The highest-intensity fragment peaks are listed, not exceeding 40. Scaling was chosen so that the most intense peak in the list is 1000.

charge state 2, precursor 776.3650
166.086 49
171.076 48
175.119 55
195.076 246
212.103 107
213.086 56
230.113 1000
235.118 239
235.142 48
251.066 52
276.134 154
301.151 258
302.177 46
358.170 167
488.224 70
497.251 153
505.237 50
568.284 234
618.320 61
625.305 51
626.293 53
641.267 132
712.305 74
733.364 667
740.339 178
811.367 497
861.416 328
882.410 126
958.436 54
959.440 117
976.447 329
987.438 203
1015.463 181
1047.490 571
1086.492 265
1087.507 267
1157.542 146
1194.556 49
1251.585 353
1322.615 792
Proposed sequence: TQAGFADGAPHYVAF
Conf.: secure
PTMs: none
Error: +0.0 ppm
Share of listed intensity explained: 66%
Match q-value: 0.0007
Taxon: Homo sapiens
Measured neutral mass: 1550.715 Da
Peptide ends: one end was not made by the enzyme
Assignments: [(166.086, "y1+"), (733.364, "y6+"), (861.416, "y8+"), (976.447, "y9+"), (1047.490, "y10+"), (1194.556, "y11+"), (1251.585, "y12+"), (626.293, "y12++"), (1322.615, "y13+"), (230.113, "b2+"), (301.151, "b3+"), (358.170, "b4+"), (505.237, "b5+"), (958.436, "y9-H2O+"), (212.103, "b2-H2O+"), (213.086, "b2-NH3+"), (235.118, "internal PH"), (276.134, "internal AGF"), (497.251, "internal PHYV"), (568.284, "internal PHYVA")]

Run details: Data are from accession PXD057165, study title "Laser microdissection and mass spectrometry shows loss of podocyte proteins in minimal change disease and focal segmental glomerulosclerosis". The sample was prepared from Homo sapiens. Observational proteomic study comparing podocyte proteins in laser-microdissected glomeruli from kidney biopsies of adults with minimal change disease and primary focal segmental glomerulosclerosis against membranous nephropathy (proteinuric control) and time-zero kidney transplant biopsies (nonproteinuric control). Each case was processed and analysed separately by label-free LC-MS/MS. The sample: material: kidney glomeruli (laser-microdissected, FFPE biopsy); clinical group: membranous nephropathy. Digestion of the proteins employed trypsin. Tandem mass spectra were obtained on Q Exactive.